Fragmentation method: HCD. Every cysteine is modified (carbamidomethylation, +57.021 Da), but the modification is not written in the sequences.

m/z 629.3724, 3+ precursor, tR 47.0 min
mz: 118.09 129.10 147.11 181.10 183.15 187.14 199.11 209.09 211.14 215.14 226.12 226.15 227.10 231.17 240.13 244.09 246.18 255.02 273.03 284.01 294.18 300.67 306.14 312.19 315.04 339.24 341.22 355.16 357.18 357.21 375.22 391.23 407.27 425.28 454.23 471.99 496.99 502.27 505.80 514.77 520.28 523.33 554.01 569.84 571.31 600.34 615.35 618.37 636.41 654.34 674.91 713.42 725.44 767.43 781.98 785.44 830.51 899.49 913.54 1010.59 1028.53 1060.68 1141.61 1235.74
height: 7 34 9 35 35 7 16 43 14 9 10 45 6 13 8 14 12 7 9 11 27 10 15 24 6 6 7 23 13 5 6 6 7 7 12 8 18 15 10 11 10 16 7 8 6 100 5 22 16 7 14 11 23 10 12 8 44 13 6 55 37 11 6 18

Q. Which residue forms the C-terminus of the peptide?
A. It is lysine (K).

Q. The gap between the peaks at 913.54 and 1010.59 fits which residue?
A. For a gap of 97.05, the match is proline (P), with residue mass 97.05.

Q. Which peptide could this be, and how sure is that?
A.
  EPPLTLPKPSLIPQEVK, 0.99

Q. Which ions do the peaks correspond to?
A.
mz,ion
147.11,y1
246.18,y2
375.22,y3
600.34,y5
300.67,y5^2
713.42,y6
357.21,y6^2
913.54,y8
1010.59,y9
505.80,y9^2
569.84,y10^2
1235.74,y11
618.37,y11^2
674.91,y12^2
725.44,y13^2
781.98,y14^2
830.51,y15^2
554.01,y15^3
227.10,b2
129.10,y1-H2O
209.09,b2-H2O
306.14,b3-H2O
520.28,b5-H2O
199.11,a2
183.15,int(PL-CO)
187.14,int(LT-CO)
211.14,int(PL)
215.14,int(LT)
226.12,int(PQ)
226.15,int(PK)
294.18,int(PLT-H2O)
312.19,int(PLT)
339.24,int(LPK)
355.16,int(PQE)
357.18,int(QEV)
425.28,int(PLTL)
523.33,int(PKPSL)
636.41,int(PKPSLI)